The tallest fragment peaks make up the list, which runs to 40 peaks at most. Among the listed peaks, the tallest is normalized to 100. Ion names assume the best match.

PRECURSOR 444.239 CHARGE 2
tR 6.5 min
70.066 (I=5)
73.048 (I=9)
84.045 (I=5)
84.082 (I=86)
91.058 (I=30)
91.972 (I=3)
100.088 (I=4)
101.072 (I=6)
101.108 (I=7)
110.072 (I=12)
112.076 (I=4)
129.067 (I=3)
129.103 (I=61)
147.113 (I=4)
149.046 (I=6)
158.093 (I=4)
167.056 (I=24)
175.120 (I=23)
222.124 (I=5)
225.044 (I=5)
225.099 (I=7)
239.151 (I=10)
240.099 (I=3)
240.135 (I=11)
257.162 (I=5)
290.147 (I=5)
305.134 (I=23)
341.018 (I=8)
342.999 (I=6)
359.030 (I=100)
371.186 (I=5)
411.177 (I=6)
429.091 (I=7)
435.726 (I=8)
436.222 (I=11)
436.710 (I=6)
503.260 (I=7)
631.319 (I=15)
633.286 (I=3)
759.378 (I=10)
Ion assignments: 175.120: y1 | 290.147: y2 | 503.260: y4 | 631.319: y5 | 759.378: y6 | 257.162: b2 | 158.093: y1-17 | 371.186: y6-18^2 | 239.151: b2-18 | 240.135: b2-17 | 101.108: a1 | 435.726: prec-17^2 | 84.045: immonium Q-17 | 84.082: immonium K-17 | 101.072: immonium Q
Hits:
1) KQQNVDR - 0.99
PTMs: none
Calculated mass: 886.4621 Da
Explained intensity: 37%
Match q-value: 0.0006
Protein: Dehydrogenase/reductase SDR family member 2, mitochondrial (DHRS2, Q13268)
Position in protein: 69-75
Taxon: Homo sapiens

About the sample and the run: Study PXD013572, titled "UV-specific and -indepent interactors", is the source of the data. The biological material was derived from Homo sapiens. The enzyme used for digestion was trypsin. Precursors were fragmented using HCD; instrument: Q Exactive.